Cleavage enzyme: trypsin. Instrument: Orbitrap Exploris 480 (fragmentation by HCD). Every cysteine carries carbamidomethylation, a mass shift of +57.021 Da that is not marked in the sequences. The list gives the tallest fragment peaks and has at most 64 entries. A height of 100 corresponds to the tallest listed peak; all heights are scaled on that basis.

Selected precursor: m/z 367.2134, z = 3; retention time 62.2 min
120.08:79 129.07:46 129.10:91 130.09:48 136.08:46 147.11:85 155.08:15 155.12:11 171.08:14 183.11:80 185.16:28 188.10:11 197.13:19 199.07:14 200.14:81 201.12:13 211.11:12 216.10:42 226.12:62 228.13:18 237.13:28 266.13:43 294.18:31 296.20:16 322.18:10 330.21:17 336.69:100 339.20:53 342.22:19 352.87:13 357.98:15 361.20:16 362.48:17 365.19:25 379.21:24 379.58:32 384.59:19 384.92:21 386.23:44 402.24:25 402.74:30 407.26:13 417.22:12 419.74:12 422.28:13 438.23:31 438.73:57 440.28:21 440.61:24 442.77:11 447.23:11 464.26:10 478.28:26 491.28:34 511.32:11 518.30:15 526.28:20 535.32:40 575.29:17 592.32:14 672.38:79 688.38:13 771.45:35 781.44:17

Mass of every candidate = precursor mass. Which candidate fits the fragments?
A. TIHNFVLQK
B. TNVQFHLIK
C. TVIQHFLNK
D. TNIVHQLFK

D (TNIVHQLFK). The matched b and y ions number 1 for A, 3 for B, 2 for C and 10 for D.

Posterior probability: 99%
Annotation:
147.11,y(1)
294.18,y(2)
407.26,y(3)
535.32,y(4)
672.38,y(5)
336.69,y(5)++
771.45,y(6)
386.23,y(6)++
442.77,y(7)++
216.10,b(2)
129.10,y(1)-H2O
130.09,y(1)-NH3
518.30,y(4)-NH3
491.28,y(8)-NH3++
199.07,b(2)-NH3
188.10,a(2)
365.19,VHQ internal
379.21,HQL internal
464.26,NIVH internal
478.28,IVHQ internal
526.28,HQLF internal
120.08,immonium F